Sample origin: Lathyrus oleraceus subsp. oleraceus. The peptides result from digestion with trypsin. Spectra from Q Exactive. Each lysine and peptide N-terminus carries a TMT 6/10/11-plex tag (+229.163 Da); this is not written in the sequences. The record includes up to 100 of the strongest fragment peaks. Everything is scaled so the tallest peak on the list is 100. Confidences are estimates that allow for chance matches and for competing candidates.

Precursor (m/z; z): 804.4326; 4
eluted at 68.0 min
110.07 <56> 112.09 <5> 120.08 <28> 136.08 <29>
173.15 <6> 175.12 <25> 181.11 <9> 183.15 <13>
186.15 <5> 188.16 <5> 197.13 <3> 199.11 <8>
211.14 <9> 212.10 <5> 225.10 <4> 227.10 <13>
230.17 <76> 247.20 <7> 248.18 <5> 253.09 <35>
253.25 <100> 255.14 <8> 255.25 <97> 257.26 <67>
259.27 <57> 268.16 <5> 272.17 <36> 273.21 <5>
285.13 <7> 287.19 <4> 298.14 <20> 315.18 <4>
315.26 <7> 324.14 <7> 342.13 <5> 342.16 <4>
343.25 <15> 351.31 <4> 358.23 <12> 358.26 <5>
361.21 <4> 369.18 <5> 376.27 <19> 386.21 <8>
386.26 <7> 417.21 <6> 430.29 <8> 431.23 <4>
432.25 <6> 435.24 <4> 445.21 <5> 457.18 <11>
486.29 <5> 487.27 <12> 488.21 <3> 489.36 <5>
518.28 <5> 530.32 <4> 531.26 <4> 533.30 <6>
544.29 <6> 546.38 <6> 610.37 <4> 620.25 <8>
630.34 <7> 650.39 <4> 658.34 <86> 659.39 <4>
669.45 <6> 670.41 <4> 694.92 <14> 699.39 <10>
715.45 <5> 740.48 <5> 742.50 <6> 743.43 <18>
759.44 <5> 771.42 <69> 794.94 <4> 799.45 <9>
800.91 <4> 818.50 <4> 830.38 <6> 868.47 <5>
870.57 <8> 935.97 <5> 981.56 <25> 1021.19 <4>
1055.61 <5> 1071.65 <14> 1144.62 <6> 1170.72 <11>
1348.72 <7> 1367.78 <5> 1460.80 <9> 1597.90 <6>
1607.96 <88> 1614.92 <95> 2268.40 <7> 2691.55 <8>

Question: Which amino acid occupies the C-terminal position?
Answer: Arginine, symbol R.

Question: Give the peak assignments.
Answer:
m/z 110.07: imm. H
m/z 112.09: imm. R-NH3
m/z 120.08: imm. F
m/z 136.08: imm. Y
m/z 175.12: y1
m/z 230.17: whole tag
m/z 255.14: y2-NH3
m/z 272.17: y2
m/z 298.14: int. PEA
m/z 342.13: int. DPE
m/z 342.16: int. GFH
m/z 358.23: b1
m/z 431.23: int. PLYG
m/z 445.21: int. PEAF
m/z 457.18: int. GFHD
m/z 487.27: b2
m/z 544.29: b3
m/z 630.34: a4
m/z 650.39: y9-H2O 2+
m/z 658.34: b4
m/z 659.39: y9 2+
m/z 694.92: y10 2+
m/z 743.43: a5
m/z 759.44: y11 2+
m/z 771.42: b5
m/z 799.45: y12-NH3 2+
m/z 800.91: b12 2+
m/z 868.47: b6
m/z 870.57: y5
m/z 981.56: b7
m/z 1071.65: y7
m/z 1144.62: b8
m/z 1170.72: y8
m/z 1597.90: y12-NH3
m/z 1614.92: y12

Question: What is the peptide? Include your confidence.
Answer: QEGNLPLYGFHDPEAFVNSIQKPR (99%)

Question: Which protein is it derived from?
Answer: 6-phosphogluconate dehydrogenase, decarboxylating (KIW84_035858, A0A9D4Y793, Pisum sativum), residues 50 to 73.

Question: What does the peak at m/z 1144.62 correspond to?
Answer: You are looking at b8 at m/z 1144.62, which corresponds to the first 8 residues (QEGNLPLY), charge 1+.